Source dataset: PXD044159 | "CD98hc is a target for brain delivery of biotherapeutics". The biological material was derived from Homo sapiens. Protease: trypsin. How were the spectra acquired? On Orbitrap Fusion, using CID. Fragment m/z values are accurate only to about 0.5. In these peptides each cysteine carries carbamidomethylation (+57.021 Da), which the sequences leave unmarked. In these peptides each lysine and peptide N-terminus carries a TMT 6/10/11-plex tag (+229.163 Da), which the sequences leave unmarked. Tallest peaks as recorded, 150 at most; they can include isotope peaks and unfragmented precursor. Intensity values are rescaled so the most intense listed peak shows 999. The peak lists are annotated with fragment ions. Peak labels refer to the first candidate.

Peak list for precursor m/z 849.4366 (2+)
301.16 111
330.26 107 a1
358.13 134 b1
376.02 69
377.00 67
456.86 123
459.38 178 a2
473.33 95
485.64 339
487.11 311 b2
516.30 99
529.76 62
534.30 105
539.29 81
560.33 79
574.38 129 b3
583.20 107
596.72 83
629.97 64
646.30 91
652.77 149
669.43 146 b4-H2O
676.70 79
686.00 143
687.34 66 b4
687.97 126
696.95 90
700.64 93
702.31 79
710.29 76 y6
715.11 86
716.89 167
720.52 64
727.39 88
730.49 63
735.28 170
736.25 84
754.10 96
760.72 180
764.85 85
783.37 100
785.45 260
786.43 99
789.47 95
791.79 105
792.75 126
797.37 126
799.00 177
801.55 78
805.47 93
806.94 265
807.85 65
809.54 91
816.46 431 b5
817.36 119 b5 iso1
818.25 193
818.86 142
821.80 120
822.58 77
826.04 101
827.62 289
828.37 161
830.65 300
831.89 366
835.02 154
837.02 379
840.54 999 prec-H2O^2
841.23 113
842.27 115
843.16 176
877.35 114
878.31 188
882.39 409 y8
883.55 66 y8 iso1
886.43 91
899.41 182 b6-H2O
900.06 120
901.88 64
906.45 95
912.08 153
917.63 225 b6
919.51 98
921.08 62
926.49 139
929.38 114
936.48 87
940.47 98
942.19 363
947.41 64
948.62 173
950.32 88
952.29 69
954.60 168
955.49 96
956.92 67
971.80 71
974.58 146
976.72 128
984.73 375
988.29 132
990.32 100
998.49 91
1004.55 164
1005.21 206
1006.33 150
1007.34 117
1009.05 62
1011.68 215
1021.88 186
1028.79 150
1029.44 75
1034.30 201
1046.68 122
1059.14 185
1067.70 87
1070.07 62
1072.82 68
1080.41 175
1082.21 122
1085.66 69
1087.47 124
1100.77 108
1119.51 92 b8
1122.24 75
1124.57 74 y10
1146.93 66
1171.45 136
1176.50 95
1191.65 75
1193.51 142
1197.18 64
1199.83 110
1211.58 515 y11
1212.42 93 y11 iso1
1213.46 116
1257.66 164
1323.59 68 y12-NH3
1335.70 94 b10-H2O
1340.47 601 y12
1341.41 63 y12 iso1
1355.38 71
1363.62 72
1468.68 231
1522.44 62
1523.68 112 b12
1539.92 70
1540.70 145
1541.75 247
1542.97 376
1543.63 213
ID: QQ[+0.9840]SLETAMSFVAR
Chance of being right: 0.98
Mass error: -4.2 ppm; Bonds covered: 9 of 12; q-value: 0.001; Source protein: Collagen alpha-3(VI) chain (COL6A3, P12111); Residues: 2484-2496; Residues whose order the peaks leave open: S9-A12